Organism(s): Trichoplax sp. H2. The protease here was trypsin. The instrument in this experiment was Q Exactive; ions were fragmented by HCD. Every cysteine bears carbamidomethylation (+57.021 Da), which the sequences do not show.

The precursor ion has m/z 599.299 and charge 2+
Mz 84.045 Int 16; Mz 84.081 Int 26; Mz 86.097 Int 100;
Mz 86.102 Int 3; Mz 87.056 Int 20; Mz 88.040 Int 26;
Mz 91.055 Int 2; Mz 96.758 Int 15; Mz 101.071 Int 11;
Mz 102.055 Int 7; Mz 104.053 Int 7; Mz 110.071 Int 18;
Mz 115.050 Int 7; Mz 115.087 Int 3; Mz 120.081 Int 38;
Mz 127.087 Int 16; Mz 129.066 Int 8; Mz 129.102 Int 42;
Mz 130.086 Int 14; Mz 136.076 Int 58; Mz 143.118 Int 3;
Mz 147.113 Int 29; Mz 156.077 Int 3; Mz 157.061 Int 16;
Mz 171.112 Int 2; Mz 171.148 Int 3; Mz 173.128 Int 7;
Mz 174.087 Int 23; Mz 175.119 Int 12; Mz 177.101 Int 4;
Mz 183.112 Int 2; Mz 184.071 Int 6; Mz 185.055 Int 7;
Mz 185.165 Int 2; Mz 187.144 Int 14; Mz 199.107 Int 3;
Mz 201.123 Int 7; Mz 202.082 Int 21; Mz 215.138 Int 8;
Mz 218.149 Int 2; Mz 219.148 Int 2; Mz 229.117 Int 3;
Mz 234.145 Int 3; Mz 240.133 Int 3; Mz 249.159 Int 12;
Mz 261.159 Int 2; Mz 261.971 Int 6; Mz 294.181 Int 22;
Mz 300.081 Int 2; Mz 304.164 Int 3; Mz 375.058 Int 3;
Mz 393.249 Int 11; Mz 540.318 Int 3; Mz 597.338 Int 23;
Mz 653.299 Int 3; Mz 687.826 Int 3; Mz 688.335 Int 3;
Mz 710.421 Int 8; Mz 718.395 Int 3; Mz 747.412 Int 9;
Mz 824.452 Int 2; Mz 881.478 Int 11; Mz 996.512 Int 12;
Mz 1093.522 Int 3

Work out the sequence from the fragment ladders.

The 2+ precursor at m/z 599.299 corresponds to a neutral mass of 1196.583 Da.

y series, C-terminal residue first, counted from water plus a proton (19.018):
y1 147.113: +128.095 = K
y2 294.181: +147.068 = F
y3 393.249: +99.068 = V
y4 540.318: +147.069 = F
y5 597.338: +57.020 = G
y6 710.421: +113.083 = L/I
y8 881.478: +171.057 = a gap that may be G + N (this step gives no order)
y9 996.512: +115.034 = D
What is left from the last y ion to MH+: 201.08 = a gap that may be N + S (this step gives no order)

Together the steps give [gap 201.08]D[gap 171.057]LGFVFK, with each open stretch written as its mass. Read L as L or I.

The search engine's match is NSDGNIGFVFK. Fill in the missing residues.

201.08: NS, 201.075 by calculation
171.057: GN, 171.064 by calculation
Its calculated mass is 1196.583 Da, and the precursor gives 1196.583.

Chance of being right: 99%
Peak assignments:
84.081: Imm-K-NH3
86.097: Imm-L/I
87.056: a(1)
88.040: Imm-D
120.081: Imm-F
129.102: y(1)-H2O
130.086: y(1)-NH3
143.118: int IG-CO
147.113: y(1)
171.112: int IG
174.087: a(2)
184.071: b(2)-H2O
185.055: b(2)-NH3
202.082: b(2)
294.181: y(2)
300.081: b(3)-NH3
304.164: int GFV
393.249: y(3)
540.318: y(4)
597.338: y(5)
710.421: y(6)
881.478: y(8)
996.512: y(9)